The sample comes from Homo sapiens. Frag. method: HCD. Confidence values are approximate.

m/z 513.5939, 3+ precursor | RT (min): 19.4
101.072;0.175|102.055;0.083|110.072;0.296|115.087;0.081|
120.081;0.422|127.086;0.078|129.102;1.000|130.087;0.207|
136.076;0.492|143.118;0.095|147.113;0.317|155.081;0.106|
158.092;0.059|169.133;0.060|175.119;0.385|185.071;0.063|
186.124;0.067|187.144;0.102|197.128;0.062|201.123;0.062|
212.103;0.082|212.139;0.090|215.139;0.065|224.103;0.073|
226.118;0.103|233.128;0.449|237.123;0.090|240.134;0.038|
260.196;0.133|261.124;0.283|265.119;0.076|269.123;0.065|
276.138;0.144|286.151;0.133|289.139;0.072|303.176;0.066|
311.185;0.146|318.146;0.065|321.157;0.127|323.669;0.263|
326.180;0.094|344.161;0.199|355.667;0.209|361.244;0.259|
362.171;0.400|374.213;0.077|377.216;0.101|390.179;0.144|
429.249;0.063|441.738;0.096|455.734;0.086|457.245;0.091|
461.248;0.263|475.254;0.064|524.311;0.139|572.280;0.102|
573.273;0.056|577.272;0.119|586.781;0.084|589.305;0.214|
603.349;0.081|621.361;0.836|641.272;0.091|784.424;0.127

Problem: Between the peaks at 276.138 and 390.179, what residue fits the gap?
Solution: Peak-to-peak difference 114.041; matches asparagine (N), residue mass 114.043.

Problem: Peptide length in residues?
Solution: It contains 13 residues.

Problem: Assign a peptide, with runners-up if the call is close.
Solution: M[Oxidation]KNPNGPYPYTLK, firm

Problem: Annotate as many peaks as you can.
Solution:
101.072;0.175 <?>|102.055;0.083 <?>|110.072;0.296 <?>|115.087;0.081 <?>|
120.081;0.422 <?>|127.086;0.078 <?>|129.102;1.000 <y1-H2O>|130.087;0.207 <y1-NH3>|
136.076;0.492 <Y immonium>|143.118;0.095 <?>|147.113;0.317 <y1>|155.081;0.106 <?>|
158.092;0.059 <?>|169.133;0.060 <?>|175.119;0.385 <?>|185.071;0.063 <?>|
186.124;0.067 <?>|187.144;0.102 <?>|197.128;0.062 <?>|201.123;0.062 <?>|
212.103;0.082 <?>|212.139;0.090 <b2-CH4SO>|215.139;0.065 <?>|224.103;0.073 <?>|
226.118;0.103 <?>|233.128;0.449 <?>|237.123;0.090 <?>|240.134;0.038 <?>|
260.196;0.133 <y2>|261.124;0.283 <?>|265.119;0.076 <?>|269.123;0.065 <int. PNG>|
276.138;0.144 <b2>|286.151;0.133 <?>|289.139;0.072 <?>|303.176;0.066 <?>|
311.185;0.146 <y5^2>|318.146;0.065 <int. GPY>|321.157;0.127 <?>|323.669;0.263 <?>|
326.180;0.094 <b3-CH4SO>|344.161;0.199 <int. PYT-H2O>|355.667;0.209 <?>|361.244;0.259 <y3>|
362.171;0.400 <int. PYT>|374.213;0.077 <?>|377.216;0.101 <?>|390.179;0.144 <b3>|
429.249;0.063 <?>|441.738;0.096 <?>|455.734;0.086 <?>|457.245;0.091 <?>|
461.248;0.263 <?>|475.254;0.064 <int. PYTL>|524.311;0.139 <y4>|572.280;0.102 <?>|
573.273;0.056 <?>|577.272;0.119 <?>|586.781;0.084 <?>|589.305;0.214 <?>|
603.349;0.081 <y5-H2O>|621.361;0.836 <y5>|641.272;0.091 <b6-NH3>|784.424;0.127 <y6>

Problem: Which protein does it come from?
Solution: Heterogeneous nuclear ribonucleoprotein L (HNRNPL, P14866), residues 567 to 579.